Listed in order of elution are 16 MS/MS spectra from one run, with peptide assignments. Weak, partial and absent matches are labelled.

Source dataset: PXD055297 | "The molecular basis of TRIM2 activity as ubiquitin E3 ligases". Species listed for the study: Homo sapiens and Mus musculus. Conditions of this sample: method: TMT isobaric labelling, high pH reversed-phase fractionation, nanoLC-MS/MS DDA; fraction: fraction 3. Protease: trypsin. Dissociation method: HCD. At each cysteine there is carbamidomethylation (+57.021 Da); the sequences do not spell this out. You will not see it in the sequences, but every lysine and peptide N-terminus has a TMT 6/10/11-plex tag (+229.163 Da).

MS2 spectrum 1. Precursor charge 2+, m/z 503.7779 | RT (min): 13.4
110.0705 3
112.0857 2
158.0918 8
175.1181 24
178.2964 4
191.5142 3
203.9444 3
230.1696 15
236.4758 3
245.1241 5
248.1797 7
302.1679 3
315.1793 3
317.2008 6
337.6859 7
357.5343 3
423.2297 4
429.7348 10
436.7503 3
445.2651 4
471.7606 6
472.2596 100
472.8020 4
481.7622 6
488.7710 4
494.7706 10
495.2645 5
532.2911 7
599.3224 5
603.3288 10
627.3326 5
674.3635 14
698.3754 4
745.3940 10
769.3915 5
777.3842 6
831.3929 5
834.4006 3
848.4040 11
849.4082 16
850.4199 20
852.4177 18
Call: STNAAASR
Confidence: probable, 85%
Fragment annotation: y(1) = 175.1181; b(1) = 317.2008; b(3) = 532.2911; b(4) = 603.3288; b(5) = 674.3635; b(6) = 745.3940; y(1)-NH3 = 158.0918; y(2)-NH3 = 245.1241; y(3)-H2O = 315.1793; p-H2O^2+ = 494.7706; p-NH3^2+ = 495.2645; immonium R-NH3 = 112.0857; intact tag = 230.1696

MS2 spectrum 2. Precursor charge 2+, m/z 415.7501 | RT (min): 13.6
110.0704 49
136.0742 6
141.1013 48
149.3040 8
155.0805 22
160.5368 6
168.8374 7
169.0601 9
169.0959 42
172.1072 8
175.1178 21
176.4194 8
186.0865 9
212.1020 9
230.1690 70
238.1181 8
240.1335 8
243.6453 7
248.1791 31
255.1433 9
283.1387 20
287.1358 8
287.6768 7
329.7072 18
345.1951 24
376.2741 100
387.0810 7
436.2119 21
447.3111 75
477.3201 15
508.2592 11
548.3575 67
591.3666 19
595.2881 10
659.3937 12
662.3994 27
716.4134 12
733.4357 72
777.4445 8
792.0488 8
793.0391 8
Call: not identified

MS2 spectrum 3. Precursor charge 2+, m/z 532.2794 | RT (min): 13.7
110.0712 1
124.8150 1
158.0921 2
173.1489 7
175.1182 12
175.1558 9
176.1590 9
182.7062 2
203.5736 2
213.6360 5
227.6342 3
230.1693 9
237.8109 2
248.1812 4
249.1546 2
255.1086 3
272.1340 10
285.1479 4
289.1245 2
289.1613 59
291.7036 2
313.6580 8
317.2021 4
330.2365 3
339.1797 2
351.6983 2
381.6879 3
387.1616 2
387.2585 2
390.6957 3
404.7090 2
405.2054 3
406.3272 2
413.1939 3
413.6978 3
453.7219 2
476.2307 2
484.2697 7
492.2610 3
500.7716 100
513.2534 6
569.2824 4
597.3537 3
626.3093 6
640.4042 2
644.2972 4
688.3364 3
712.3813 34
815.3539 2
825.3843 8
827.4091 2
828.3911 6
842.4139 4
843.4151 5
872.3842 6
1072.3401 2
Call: unassigned

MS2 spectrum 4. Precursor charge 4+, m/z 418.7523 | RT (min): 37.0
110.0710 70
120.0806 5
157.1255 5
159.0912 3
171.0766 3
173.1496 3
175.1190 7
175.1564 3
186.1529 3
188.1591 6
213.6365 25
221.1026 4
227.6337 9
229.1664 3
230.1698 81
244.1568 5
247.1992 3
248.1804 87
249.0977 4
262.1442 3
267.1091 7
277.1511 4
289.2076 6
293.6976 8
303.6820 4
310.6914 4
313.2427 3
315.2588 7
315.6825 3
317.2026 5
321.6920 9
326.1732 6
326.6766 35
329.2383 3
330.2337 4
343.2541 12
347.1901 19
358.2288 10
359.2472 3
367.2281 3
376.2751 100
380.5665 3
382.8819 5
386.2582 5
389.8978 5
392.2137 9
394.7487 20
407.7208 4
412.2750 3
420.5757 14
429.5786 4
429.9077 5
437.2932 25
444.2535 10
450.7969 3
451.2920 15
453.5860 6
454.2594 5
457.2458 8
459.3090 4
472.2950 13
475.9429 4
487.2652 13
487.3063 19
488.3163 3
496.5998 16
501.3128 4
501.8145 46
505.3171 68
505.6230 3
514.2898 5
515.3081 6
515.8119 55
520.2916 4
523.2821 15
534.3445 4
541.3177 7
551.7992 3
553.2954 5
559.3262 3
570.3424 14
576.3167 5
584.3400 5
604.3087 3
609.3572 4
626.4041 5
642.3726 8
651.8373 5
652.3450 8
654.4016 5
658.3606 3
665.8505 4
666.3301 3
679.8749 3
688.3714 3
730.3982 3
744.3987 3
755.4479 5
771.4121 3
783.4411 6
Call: not identified

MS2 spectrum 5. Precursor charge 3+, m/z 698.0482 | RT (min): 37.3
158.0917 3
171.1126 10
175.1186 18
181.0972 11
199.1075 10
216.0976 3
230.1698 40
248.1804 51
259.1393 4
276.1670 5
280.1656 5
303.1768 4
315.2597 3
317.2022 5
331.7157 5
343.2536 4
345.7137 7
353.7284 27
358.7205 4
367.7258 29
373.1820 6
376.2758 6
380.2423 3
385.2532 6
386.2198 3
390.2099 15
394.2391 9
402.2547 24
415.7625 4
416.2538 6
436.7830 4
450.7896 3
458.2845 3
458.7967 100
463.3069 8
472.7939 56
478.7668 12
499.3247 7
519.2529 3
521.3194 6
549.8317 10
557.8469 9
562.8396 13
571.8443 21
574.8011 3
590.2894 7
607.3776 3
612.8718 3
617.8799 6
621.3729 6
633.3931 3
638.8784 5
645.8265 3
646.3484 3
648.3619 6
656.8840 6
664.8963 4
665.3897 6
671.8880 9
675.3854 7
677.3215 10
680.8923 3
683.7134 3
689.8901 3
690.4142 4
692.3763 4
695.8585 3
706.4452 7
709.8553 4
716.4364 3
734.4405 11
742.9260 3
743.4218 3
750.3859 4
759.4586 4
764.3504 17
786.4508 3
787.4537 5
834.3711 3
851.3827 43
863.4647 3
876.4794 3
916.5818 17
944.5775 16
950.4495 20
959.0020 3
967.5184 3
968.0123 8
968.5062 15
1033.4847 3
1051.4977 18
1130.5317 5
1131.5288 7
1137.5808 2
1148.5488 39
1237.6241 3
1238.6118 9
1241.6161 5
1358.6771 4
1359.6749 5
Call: unknown

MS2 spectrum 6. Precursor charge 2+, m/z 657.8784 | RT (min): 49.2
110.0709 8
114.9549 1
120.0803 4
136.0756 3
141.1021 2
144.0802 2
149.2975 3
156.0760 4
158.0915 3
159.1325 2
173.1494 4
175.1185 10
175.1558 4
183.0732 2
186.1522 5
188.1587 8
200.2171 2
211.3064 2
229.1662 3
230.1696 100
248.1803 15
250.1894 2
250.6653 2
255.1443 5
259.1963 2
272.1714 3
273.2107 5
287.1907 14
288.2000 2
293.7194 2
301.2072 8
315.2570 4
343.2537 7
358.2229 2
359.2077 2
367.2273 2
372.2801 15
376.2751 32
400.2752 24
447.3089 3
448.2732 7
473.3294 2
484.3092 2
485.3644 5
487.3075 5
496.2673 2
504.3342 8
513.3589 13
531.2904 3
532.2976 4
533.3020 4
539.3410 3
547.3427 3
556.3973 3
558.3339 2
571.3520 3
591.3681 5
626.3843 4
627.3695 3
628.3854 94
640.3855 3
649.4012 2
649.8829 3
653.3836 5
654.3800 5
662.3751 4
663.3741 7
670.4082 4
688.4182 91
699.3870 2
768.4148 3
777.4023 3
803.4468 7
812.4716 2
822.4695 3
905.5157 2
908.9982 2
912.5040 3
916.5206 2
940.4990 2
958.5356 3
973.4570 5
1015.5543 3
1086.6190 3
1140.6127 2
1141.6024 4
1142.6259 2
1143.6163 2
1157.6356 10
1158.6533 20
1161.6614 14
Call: AFVDNYK
Confidence: favoured, 80%
Fragment annotation: y(1) = 376.2751; y(2) = 539.3410; y(3) = 653.3836; y(4) = 768.4148; b(1) = 301.2072; b(2) = 448.2732; b(3) = 547.3427; b(4) = 662.3751; a(1) = 273.2107; immonium F = 120.0803; immonium Y = 136.0756; intact tag = 230.1696
Probable co-eluting peptide: GLLDPSQK/2 at m/z 658.40, with b(2) = 400.2752; y(2) = 504.3342; b(3) = 513.3589; y(3) = 591.3681; b(4) = 628.3854; y(4) = 688.4182; y(5) = 803.4468; b(6) = 812.4716

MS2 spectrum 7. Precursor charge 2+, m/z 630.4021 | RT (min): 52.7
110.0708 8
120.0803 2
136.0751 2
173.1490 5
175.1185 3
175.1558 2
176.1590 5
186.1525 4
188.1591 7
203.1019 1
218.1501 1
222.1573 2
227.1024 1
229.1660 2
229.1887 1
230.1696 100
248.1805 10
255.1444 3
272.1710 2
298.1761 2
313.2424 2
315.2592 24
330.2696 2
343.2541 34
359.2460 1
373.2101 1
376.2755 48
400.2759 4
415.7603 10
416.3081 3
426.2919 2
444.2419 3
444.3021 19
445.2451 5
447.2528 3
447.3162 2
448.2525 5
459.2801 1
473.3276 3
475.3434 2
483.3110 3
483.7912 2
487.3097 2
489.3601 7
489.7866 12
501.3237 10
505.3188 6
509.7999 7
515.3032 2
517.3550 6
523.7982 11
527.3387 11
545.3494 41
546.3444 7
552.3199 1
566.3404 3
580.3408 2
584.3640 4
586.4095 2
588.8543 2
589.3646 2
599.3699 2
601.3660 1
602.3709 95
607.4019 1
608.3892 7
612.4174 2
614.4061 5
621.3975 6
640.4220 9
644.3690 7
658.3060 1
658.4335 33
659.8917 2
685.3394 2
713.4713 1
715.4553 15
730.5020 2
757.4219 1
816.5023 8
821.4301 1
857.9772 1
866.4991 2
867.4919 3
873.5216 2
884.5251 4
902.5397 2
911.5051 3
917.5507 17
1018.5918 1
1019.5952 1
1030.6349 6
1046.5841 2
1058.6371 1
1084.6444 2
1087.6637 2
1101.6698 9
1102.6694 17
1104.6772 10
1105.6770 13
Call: LTTLPEK
Confidence: probable, 85%
Competing matches: ITTLPEK - outside chance, 5%
Leucine and isoleucine cannot be told apart here.
Fragment annotation (first sequence): y(1) = 376.2755; y(2) = 505.3188; y(3) = 602.3709; y(4) = 715.4553; y(5) = 816.5023; y(6) = 917.5507; y(6)^2+ = 459.2801; b(1) = 343.2541; b(2) = 444.3021; b(3) = 545.3494; b(4) = 658.4335; b(6) = 884.5251; y(1)-NH3 = 359.2460; y(2)-H2O = 487.3097; y(3)-H2O = 584.3640; b(2)-H2O = 426.2919; b(3)-H2O = 527.3387; b(4)-H2O = 640.4220; a(1) = 315.2592; a(2) = 416.3081; a(3) = 517.3550; p-H2O^2+ = 621.3975; internal-TT = 203.1019; internal-PE = 227.1024; intact tag = 230.1696

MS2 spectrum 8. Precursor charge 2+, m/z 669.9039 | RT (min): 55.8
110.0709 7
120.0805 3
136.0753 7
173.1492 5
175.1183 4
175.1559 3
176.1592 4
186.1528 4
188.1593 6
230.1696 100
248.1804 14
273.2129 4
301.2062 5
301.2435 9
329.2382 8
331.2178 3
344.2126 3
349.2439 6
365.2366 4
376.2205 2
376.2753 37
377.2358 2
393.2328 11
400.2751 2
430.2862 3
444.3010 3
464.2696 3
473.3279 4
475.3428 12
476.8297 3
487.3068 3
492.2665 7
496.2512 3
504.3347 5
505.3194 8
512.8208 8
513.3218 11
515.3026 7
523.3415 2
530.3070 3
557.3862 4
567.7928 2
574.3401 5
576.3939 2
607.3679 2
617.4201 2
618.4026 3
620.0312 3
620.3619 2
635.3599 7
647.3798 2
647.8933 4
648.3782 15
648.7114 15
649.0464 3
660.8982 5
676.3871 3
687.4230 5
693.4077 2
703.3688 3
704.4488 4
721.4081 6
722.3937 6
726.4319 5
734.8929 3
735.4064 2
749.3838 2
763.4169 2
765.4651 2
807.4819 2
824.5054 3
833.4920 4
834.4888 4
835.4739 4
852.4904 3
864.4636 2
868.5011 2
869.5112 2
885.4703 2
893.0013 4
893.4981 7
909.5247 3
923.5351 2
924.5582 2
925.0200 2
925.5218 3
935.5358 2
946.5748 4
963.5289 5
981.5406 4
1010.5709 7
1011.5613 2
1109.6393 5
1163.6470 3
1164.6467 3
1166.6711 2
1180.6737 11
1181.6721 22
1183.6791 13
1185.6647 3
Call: AVDFTTVK
Confidence: favoured, 75%
Fragment annotation: y(1) = 376.2753; y(2) = 475.3428; y(3) = 576.3939; y(5) = 824.5054; b(1) = 301.2062; b(2) = 400.2751; b(3) = 515.3026; b(5) = 763.4169; b(6) = 864.4636; b(7) = 963.5289; y(5)-NH3 = 807.4819; a(1) = 273.2129; a(3) = 487.3068; a(7) = 935.5358; p-H2O^2+ = 660.8982; immonium F = 120.0805; intact tag = 230.1696

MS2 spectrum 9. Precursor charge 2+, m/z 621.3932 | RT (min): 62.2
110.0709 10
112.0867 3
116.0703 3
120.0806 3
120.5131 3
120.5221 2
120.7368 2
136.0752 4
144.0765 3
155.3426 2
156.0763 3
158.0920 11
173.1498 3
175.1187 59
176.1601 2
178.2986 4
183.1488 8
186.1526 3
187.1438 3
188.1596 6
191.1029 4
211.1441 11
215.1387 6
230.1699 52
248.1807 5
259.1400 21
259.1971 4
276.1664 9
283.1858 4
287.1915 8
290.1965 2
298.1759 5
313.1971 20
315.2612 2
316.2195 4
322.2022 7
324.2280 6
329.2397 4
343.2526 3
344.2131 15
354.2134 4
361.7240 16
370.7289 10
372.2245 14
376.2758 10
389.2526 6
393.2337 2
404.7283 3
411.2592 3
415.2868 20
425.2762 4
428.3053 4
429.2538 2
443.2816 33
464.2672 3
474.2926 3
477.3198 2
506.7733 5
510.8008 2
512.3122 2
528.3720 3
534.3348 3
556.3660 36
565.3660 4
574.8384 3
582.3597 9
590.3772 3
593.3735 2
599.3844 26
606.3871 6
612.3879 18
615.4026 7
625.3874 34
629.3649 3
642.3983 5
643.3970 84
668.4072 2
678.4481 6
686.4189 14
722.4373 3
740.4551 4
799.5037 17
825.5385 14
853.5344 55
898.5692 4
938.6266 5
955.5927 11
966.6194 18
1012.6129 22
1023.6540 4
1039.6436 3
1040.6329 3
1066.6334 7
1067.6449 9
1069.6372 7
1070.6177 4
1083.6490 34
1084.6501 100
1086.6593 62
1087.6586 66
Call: unassigned

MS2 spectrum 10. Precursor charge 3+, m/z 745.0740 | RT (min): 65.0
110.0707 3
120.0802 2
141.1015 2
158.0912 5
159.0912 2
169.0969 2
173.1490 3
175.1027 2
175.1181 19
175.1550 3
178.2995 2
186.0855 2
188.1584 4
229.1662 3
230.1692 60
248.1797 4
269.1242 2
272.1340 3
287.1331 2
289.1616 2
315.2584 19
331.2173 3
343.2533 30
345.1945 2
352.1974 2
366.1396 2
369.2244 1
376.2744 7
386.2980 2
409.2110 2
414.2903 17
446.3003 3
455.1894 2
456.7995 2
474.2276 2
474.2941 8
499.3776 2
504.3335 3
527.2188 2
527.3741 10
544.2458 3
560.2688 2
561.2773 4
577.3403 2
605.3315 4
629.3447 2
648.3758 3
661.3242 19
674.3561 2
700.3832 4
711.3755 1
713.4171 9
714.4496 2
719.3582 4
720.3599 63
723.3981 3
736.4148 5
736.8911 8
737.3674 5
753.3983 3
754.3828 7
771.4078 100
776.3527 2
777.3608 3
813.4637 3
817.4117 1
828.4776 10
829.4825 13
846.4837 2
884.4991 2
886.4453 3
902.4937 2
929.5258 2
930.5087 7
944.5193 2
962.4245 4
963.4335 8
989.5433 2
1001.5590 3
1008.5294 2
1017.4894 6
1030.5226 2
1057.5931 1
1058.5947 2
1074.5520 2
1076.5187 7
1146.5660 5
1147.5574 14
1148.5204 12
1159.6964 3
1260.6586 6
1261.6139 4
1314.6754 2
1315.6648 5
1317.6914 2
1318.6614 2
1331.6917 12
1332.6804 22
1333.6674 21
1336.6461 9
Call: none found

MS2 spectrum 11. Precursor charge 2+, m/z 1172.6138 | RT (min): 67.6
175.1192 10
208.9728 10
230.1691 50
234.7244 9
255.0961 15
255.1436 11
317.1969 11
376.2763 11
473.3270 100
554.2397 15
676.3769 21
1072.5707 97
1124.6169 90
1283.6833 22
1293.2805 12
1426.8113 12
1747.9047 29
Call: unassigned

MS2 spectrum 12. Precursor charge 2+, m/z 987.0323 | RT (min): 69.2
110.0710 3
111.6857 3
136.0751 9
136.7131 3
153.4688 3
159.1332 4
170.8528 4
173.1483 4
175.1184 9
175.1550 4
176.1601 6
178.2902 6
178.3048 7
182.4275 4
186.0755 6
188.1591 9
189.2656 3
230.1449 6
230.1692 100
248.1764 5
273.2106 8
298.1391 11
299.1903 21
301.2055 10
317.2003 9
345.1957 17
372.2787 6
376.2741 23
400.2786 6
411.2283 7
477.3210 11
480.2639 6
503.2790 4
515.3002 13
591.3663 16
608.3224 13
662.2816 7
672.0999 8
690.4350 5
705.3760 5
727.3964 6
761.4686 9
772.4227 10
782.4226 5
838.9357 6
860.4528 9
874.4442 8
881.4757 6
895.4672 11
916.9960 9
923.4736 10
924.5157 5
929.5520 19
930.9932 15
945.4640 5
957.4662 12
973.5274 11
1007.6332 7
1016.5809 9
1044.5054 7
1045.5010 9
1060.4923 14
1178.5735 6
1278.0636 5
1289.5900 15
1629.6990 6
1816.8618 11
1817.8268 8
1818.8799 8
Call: not identified

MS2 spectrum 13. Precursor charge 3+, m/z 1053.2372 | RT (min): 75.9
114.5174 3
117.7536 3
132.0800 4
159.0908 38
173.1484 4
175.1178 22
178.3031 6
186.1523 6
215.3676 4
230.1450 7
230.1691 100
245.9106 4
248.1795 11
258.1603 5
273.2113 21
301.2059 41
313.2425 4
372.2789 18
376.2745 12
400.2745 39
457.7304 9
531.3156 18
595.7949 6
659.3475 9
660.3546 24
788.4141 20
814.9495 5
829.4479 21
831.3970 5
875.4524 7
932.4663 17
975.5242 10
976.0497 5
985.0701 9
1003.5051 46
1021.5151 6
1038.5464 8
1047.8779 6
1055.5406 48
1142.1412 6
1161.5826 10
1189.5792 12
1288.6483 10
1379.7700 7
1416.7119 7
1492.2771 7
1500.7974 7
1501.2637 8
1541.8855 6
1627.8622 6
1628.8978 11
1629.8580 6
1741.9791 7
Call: none found
A peptide near this m/z would explain some peaks: AVMEQSGAWVQLSQKPEGINLQER/3 at m/z 1052.90, with y(1) = 175.1178; b(2) = 400.2745; b(3) = 531.3156; y(5) = 659.3475; b(4) = 660.3546; b(5) = 788.4141; y(7) = 829.4479; b(6) = 875.4524; b(7) = 932.4663; b(8) = 1003.5051; b(9) = 1189.5792; b(10) = 1288.6483; b(11) = 1416.7119

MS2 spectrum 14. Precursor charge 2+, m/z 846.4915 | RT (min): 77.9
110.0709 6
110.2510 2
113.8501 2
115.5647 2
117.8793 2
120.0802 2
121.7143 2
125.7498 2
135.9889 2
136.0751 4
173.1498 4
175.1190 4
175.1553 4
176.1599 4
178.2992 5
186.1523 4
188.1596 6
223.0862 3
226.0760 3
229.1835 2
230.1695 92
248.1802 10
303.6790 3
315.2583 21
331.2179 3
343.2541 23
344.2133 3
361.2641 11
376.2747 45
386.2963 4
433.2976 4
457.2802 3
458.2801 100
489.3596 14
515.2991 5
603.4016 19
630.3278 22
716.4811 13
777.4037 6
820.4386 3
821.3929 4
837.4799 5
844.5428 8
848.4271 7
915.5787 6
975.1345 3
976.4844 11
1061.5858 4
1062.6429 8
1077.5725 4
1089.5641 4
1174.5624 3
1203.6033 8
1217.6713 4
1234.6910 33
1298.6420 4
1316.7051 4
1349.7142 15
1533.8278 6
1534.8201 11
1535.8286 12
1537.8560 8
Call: no confident match

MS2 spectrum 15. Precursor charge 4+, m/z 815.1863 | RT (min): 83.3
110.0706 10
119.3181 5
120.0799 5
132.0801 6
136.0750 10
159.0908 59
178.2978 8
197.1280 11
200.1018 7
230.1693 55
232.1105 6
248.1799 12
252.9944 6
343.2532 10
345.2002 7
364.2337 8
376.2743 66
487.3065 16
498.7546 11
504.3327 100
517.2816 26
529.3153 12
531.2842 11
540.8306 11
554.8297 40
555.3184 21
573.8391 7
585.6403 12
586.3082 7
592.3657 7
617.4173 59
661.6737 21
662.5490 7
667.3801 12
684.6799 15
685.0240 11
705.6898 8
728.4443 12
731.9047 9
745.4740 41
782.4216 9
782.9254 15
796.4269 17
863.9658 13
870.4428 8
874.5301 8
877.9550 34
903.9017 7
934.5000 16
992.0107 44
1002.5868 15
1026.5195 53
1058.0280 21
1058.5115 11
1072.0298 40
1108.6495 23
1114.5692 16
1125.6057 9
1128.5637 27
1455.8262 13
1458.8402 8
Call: unknown

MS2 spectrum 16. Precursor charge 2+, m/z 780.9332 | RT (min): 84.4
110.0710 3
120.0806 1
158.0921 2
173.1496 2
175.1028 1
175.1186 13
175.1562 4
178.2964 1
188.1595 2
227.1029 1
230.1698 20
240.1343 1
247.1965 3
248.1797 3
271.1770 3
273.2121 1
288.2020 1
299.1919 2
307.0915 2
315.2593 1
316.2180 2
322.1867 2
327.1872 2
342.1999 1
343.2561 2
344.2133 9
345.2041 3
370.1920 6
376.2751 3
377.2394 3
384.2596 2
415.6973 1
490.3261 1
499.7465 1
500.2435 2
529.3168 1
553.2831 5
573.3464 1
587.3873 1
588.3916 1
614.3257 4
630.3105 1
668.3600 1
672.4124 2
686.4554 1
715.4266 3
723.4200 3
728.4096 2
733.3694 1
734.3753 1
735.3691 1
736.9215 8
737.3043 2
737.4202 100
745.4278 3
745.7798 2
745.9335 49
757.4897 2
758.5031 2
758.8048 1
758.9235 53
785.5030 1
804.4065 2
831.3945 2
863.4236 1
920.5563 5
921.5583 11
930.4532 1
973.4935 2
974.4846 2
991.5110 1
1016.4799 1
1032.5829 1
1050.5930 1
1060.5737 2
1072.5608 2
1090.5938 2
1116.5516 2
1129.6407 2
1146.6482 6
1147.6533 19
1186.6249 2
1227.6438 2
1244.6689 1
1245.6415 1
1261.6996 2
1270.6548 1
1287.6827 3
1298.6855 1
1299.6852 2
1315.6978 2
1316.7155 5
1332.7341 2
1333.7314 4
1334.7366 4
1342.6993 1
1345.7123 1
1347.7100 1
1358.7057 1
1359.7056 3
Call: not identified